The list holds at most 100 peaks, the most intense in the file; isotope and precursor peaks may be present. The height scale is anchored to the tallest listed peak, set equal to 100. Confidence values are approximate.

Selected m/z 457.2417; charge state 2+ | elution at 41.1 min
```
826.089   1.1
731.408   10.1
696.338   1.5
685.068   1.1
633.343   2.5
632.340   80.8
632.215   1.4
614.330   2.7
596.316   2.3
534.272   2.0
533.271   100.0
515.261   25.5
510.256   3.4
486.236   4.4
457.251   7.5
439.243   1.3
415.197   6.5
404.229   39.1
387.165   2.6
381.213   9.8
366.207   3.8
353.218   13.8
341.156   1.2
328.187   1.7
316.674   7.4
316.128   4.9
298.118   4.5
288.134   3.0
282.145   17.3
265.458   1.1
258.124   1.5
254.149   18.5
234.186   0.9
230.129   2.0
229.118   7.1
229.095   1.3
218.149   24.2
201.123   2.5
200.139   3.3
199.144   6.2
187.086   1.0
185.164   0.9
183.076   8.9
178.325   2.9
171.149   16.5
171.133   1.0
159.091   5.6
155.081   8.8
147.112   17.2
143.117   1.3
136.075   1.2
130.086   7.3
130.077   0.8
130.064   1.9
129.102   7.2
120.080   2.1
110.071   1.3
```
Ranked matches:
1. (-18.01)-EAVVEWAK (confidence 75%)
2. another sequence or form (confidence 25%)
Measured neutral mass: 912.469 Da
Ion assignments: 129.10 y1-H2O, 130.09 y1-NH3, 147.11 y1, 155.08 a2, 159.09 Imm-W, 171.15 internal VV-CO, 183.08 b2, 199.14 internal VV, 200.14 y2-H2O, 201.12 y2-NH3, 218.15 y2, 229.12 internal VE, 230.13 internal WA-CO, 254.15 a3, 258.12 internal WA, 282.15 b3, 288.13 internal EW-CO, 298.12 internal EW-H2O, 316.13 internal EW, 316.67 y5^2+, 328.19 internal VVE, 353.22 a4, 366.21 y6^2+, 381.21 b4, 387.17 internal EWA, 404.23 y3, 415.20 internal VEW, 486.24 internal VEWA, 510.26 b5, 515.26 y4-H2O, 533.27 y4, 534.27 y4 13C, 614.33 y5-H2O, 632.34 y5, 633.34 y5 13C, 696.34 b6, 731.41 y6

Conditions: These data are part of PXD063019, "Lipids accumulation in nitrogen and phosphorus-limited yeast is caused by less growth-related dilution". The study's record names Yarrowia lipolytica and Rhodotorula toruloides. Sample details: strain: IFO0880; material: cells; method: label-free data-dependent acquisition, Orbitrap Fusion Lumos. The enzyme used for digestion was trypsin. Fragment ions were generated by HCD.